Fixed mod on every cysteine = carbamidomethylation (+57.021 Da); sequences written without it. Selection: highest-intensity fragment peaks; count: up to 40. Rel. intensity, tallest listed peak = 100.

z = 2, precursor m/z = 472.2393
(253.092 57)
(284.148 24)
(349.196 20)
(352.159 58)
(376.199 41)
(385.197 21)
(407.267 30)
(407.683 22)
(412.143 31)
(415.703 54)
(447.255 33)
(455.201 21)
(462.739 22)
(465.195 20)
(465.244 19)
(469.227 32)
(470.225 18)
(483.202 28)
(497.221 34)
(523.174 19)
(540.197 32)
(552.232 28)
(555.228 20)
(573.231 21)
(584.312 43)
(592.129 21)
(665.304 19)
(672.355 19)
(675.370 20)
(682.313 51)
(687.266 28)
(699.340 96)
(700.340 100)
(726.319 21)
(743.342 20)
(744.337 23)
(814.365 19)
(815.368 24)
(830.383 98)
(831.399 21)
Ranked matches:
- LMDHVSNK: 98%
PTMs: none
Chemical formula: C39H66N12O13S
Calculated monoisotopic mass: 942.4593 Da
Precursor error: +5.0 ppm
Share of listed intensity explained: 36%
Peak annotations: {"284.148": "y5-NH3^2", "352.159": "int(DHV)", "447.255": "y4", "483.202": "int(MDHV)", "497.221": "b4", "584.312": "y5", "665.304": "b6-H2O", "682.313": "y6-NH3", "699.340": "y6", "830.383": "y7"}

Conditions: Species sampled: Adineta vaga. Experimental condition: material: whole animal soluble protein extract. Peptides were generated by digestion with trypsin. Measured on timsTOF Pro.